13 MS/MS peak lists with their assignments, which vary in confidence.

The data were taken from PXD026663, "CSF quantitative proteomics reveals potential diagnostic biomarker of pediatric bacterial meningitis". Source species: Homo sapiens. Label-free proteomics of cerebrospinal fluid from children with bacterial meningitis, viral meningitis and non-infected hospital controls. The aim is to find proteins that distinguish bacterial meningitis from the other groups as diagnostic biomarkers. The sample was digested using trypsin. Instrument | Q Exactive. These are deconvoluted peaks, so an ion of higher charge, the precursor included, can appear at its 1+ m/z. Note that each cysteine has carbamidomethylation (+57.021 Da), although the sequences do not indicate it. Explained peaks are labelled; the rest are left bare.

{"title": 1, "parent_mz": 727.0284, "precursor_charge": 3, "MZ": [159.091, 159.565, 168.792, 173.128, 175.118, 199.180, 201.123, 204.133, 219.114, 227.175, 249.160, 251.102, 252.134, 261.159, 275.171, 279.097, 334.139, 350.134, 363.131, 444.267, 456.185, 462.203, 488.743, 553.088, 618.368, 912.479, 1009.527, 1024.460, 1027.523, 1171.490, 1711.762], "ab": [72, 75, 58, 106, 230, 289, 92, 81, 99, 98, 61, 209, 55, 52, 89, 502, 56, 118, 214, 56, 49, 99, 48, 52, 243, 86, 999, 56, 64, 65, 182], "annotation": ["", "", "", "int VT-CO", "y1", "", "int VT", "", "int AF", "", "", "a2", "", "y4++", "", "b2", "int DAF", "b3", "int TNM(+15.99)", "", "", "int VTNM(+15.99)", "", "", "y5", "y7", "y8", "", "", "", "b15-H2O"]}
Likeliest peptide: YDAFLVTNM(+15.99)VPMYPAFKR, probability 90%
Calculated mass: 2178.0642 Da
Cleavages seen: 7 of 17
Protein match: Autotaxin (ENPP2, Q13822)
Observed mass: 2178.063 Da
Stretches of unproven order: Y1-D2, F4-V10, M12-Y13, A15-K17

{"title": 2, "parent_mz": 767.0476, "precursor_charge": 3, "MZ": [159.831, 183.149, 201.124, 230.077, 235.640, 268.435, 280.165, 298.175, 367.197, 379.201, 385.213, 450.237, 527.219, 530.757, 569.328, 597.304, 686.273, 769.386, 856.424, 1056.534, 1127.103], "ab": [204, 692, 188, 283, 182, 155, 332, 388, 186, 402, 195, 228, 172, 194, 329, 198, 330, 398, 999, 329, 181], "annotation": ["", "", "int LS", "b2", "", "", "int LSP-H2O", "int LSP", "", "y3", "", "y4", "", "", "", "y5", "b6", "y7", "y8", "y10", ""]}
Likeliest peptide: NDNDNIFLSPLSISTAFAMTK, probability 90%
Calculated mass: 2298.1202 Da
Cleavages seen: 8 of 20
Protein match: Antithrombin-III (SERPINC1, P01008)
Observed mass: 2298.121 Da
Stretches of unproven order: N1-D2, N3-I6, F7-L11, S12-I13, T15-A16, M19-K21

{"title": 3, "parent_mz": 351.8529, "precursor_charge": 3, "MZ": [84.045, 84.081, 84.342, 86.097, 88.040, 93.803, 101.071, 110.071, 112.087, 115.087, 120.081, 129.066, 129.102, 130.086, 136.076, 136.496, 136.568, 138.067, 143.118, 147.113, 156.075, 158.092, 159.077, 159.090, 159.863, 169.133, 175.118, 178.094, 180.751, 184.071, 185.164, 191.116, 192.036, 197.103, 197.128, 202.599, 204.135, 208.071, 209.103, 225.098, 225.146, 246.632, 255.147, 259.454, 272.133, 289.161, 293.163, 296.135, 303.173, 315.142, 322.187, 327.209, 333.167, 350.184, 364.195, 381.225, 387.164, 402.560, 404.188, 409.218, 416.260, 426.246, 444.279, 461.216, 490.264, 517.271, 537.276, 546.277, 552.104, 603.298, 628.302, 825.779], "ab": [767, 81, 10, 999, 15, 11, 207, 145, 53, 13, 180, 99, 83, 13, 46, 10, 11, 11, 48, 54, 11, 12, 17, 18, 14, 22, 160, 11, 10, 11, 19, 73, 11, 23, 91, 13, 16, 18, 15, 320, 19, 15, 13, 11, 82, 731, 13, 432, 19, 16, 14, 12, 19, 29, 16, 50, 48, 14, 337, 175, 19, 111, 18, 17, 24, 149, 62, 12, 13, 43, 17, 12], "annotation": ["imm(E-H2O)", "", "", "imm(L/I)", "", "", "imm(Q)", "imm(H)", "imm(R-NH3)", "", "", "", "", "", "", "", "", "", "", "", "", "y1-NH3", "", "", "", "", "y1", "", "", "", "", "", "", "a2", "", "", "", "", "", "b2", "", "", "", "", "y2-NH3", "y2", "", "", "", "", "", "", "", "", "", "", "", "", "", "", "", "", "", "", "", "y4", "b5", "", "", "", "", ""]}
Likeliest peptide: HSQAIVENR, probability 90%
Calculated mass: 1052.5363 Da
Cleavages seen: 4 of 8
Protein match: Putative aspartate aminotransferase, cytoplasmic 2 (GOT1L1, Q8NHS2)
Observed mass: 1052.537 Da
Stretches of unproven order: H1-S2, Q3-I5, V6-E7

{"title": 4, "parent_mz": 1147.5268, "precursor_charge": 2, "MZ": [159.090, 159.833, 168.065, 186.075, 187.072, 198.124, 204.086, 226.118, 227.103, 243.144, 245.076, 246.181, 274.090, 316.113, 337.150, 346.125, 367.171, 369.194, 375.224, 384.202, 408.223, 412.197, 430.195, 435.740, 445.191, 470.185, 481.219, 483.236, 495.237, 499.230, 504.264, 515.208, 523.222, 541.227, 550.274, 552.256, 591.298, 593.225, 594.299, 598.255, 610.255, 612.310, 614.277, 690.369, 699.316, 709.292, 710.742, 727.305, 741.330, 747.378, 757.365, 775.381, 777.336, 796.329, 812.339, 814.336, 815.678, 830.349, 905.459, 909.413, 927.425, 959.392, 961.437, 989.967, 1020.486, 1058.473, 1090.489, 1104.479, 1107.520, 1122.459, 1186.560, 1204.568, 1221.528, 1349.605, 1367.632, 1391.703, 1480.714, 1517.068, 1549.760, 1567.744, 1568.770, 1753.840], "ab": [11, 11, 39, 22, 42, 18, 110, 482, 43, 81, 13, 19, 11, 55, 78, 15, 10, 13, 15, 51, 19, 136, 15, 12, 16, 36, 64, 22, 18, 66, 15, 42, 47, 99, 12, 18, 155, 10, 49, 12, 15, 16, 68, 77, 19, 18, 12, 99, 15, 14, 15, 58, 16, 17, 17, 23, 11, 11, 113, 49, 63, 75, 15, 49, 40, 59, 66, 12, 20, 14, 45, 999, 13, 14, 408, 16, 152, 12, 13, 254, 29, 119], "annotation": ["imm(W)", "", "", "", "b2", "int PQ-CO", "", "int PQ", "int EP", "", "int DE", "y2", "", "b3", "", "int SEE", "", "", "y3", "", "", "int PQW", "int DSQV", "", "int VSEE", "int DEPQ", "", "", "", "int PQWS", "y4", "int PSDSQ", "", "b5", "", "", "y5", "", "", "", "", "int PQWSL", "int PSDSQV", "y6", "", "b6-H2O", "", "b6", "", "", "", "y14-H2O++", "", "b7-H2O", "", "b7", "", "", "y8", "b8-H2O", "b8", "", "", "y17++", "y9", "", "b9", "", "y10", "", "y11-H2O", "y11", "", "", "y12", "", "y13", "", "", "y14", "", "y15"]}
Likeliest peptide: ADEPQWSLYPSDSQVSEEVK, probability 99%
Calculated mass: 2293.0386 Da
Cleavages seen: 15 of 19
Protein match: Secretogranin-1 (CHGB, P05060)
Observed mass: 2293.039 Da
Stretches of unproven order: A1-D2, P4-Q5, S13-Q14, V19-K20

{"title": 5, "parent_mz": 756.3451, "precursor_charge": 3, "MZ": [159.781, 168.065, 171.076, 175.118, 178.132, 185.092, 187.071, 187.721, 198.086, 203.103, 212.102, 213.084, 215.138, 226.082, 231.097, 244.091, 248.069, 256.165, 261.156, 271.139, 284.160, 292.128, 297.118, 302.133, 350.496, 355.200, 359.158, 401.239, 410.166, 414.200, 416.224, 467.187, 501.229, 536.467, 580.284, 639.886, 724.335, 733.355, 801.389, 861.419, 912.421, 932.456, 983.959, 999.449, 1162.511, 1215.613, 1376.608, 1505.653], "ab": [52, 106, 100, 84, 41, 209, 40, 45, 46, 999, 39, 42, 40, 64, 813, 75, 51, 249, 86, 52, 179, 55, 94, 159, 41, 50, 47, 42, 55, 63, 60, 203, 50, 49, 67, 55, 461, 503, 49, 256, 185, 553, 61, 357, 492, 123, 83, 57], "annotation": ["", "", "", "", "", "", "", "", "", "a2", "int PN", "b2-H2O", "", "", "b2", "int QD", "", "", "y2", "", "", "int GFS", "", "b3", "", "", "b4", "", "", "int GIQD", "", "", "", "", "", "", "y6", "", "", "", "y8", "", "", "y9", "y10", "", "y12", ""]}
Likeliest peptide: TEAGFSGIQDVYSSTPNHDNK, probability 90%
Calculated mass: 2266.0138 Da
Cleavages seen: 9 of 20
Protein match: Mannosyl-oligosaccharide 1,2-alpha-mannosidase IC (MAN1C1, Q9NR34)
Observed mass: 2266.013 Da
Stretches of unproven order: T1-E2, F5-Q9, D10-V11, S14-T15, P16-D19, N20-K21

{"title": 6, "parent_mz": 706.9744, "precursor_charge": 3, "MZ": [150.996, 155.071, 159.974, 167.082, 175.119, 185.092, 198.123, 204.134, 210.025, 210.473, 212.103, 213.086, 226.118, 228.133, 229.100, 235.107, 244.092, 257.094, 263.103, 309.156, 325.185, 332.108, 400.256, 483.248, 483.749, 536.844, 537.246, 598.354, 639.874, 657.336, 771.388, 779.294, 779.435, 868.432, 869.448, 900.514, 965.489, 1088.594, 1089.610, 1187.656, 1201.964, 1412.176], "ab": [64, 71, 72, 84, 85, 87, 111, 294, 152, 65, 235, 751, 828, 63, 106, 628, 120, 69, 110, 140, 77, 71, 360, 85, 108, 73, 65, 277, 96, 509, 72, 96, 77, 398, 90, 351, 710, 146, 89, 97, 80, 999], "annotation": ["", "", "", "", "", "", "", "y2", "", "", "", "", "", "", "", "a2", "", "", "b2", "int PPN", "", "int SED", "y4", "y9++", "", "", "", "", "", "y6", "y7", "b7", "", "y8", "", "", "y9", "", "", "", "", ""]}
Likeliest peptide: DFSEDQGYPDPPNPCPVGK, probability 90%
Calculated mass: 2117.9000 Da
Cleavages seen: 8 of 18
Protein match: Neuroendocrine protein 7B2 (SCG5, P05408)
Observed mass: 2117.901 Da
Stretches of unproven order: D1-F2, S3-G7, Y8-D10, P14-C15, P16-V17, G18-K19

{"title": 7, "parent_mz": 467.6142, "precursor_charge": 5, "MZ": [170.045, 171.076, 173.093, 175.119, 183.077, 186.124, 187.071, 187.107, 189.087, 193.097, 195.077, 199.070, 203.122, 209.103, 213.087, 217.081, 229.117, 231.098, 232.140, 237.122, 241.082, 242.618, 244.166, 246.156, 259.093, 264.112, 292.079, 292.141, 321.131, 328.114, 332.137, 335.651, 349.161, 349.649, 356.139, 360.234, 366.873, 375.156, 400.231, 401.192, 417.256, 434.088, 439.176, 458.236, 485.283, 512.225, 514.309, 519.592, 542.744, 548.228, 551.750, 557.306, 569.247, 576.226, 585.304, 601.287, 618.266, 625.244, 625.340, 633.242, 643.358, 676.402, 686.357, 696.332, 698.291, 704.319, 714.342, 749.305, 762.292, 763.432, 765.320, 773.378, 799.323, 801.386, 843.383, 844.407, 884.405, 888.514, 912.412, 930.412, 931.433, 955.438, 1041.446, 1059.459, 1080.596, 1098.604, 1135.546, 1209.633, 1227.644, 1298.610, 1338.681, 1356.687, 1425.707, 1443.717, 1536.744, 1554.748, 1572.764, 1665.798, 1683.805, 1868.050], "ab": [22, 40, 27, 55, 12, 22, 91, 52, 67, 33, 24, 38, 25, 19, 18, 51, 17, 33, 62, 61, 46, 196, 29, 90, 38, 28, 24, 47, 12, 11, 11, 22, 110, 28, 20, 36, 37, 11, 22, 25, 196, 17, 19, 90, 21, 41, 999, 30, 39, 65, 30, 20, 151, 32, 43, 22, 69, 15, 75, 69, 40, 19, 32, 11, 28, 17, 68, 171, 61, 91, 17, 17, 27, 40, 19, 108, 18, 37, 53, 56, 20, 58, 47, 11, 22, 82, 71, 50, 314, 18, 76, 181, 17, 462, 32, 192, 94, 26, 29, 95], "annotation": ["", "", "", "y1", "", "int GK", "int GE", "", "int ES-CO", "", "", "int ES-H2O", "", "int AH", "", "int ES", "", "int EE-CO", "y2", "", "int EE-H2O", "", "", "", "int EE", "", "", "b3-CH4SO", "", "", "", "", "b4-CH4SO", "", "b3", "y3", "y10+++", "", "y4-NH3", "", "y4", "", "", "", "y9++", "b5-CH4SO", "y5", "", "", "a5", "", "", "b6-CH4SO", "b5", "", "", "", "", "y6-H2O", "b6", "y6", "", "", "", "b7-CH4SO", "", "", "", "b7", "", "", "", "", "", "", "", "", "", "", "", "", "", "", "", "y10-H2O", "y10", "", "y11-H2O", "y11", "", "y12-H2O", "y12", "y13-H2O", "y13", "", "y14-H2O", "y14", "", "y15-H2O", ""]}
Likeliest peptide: M(+15.99)AHGYGEESEEERGLEPGKGR, probability 98%
Calculated mass: 2333.0342 Da
Cleavages seen: 15 of 20
Protein match: Secretogranin-1 (CHGB, P05060)
Observed mass: 2333.035 Da
Stretches of unproven order: M1-H3, G4-Y5, R13-L15

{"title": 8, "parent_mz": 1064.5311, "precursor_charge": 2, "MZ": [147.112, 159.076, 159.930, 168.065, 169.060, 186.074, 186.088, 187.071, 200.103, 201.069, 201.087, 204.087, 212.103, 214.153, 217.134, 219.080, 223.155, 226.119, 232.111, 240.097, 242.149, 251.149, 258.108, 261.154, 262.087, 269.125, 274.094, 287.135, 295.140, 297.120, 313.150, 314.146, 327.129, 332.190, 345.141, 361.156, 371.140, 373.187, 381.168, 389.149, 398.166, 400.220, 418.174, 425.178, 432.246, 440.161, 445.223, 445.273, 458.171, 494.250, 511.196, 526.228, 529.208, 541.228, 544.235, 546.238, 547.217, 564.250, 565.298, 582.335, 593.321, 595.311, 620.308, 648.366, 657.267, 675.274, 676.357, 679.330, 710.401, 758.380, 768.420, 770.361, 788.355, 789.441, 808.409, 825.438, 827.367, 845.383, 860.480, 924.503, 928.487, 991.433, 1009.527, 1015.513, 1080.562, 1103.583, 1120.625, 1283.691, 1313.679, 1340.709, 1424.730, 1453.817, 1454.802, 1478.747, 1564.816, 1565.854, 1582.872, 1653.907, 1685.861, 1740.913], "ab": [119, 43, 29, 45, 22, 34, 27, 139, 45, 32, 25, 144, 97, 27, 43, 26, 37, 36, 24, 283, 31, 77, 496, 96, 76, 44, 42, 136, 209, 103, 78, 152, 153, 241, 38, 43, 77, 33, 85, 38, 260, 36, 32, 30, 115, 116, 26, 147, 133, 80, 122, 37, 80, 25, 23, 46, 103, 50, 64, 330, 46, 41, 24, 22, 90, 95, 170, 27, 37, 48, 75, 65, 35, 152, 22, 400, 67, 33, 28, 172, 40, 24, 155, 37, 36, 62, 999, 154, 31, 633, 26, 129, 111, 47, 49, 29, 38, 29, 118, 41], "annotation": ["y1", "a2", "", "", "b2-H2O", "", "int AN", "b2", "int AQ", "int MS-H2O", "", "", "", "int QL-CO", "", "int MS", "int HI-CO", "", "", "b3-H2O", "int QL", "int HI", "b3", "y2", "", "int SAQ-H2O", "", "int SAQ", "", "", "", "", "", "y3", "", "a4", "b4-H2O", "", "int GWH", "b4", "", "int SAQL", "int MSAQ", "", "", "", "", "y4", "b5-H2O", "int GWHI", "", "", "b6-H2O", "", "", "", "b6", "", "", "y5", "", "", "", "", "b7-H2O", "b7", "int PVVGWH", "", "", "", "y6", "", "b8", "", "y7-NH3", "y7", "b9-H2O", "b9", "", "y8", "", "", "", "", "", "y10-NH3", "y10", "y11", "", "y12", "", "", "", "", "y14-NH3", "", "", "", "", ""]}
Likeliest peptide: EGAMSAQLGYPVVGWHIANK, probability 99%
Calculated mass: 2127.0571 Da
Cleavages seen: 16 of 19
Protein match: Dystroglycan 1 (DAG1, Q14118)
Observed mass: 2127.048 Da
Stretches of unproven order: E1-G2, S5-A6, P11-V12

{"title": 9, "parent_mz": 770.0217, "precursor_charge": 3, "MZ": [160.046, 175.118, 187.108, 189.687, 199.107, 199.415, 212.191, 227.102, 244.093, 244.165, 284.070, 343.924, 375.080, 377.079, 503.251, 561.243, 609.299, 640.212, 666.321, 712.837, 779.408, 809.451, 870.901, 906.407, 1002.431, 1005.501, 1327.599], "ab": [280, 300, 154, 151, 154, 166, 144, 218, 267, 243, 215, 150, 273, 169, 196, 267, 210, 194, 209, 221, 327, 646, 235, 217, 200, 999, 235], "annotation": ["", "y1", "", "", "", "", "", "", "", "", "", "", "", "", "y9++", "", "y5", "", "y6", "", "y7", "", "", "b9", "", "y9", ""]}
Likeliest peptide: HSPPDDLGSSFYPELGPYSSR, probability 90%
Calculated mass: 2307.0444 Da
Cleavages seen: 6 of 20
Protein match: Glycoprotein endo-alpha-1,2-mannosidase-like protein (MANEAL, Q5VSG8)
Observed mass: 2307.043 Da
Stretches of unproven order: H1-S9, S10-Y12, P13-E14, P17-S20

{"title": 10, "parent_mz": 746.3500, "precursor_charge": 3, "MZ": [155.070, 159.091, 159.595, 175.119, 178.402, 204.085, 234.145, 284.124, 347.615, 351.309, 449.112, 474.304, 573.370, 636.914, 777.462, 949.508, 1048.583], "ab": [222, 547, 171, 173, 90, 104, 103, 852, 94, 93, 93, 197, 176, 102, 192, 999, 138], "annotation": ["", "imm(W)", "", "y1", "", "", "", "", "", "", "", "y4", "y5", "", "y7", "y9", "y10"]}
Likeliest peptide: ASFETCSYGWVGDGFVVISR, probability 90%
Calculated mass: 2236.0259 Da
Cleavages seen: 6 of 19
Protein match: Lymphatic vessel endothelial hyaluronic acid receptor 1 (LYVE1, Q9Y5Y7)
Observed mass: 2236.028 Da
Stretches of unproven order: A1-W10, G12-D13, G14-F15, V17-S19

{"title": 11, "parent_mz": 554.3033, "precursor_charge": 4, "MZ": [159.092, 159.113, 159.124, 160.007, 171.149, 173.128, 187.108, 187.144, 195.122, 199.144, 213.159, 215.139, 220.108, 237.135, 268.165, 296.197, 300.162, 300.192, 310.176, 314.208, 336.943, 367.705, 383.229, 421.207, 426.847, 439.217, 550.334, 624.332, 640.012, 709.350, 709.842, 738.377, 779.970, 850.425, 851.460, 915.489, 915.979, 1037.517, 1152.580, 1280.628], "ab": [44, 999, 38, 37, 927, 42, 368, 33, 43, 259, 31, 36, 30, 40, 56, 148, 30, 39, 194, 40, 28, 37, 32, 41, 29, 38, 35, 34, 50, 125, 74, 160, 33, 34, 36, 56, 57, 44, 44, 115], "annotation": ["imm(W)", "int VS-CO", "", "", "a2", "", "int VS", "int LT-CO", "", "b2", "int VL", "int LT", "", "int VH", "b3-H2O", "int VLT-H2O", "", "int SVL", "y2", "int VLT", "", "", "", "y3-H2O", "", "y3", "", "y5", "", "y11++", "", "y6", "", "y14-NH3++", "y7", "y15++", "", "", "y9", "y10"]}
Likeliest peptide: VVSVLTVVHQDWLNGKEYK, probability 99%
Calculated mass: 2213.1845 Da
Cleavages seen: 10 of 18
Protein match: Immunoglobulin heavy constant gamma 2 (IGHG2, P01859)
Observed mass: 2213.184 Da
Stretches of unproven order: S3-V4, L5-V8, D11-W12, G15-K16, Y18-K19

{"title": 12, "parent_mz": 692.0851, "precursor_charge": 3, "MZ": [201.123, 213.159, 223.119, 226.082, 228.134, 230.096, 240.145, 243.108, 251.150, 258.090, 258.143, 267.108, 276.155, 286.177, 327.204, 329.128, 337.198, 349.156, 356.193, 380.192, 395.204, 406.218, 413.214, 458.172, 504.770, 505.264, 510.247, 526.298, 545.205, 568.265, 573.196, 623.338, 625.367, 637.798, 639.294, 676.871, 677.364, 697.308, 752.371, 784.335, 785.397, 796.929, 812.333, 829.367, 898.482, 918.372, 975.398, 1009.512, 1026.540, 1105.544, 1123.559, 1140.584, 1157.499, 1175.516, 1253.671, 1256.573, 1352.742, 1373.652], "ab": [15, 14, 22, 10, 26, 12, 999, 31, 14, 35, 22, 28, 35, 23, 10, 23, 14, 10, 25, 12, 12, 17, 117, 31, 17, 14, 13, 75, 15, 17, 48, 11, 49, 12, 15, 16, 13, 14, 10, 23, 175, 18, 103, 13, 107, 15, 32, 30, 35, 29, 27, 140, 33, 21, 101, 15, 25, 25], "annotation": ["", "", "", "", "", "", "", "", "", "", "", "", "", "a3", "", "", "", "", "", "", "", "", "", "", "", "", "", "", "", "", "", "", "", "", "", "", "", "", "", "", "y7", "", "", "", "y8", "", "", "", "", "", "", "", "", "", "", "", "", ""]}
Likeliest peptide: ELAPLLLLLLSIHSALAMR, probability 60%
Observed mass: 2073.233 Da

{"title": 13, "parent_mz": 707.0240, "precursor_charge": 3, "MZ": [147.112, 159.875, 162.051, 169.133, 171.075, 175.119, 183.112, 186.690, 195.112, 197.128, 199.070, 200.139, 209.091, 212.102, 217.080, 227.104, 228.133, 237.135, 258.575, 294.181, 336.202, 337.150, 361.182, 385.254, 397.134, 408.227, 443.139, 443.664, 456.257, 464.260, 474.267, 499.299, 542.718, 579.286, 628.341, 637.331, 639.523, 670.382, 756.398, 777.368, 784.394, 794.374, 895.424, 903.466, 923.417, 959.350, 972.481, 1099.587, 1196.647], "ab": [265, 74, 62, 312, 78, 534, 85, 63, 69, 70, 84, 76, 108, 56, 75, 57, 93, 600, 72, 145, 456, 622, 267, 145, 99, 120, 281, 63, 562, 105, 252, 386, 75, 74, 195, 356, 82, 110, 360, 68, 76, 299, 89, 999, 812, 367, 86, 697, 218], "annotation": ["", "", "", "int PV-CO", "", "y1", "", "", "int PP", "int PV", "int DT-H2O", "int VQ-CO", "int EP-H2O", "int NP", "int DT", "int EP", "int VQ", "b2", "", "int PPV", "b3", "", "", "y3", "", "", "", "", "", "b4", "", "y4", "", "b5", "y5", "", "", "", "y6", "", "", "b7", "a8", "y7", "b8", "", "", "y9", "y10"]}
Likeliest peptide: VHVQDTNEPPVFQENPLR, probability 99%
Calculated mass: 2118.0494 Da
Cleavages seen: 13 of 17
Protein match: Cadherin-15 (CDH15, P55291)
Observed mass: 2118.050 Da
Stretches of unproven order: V1-H2, T6-N7, P10-V11, P16-L17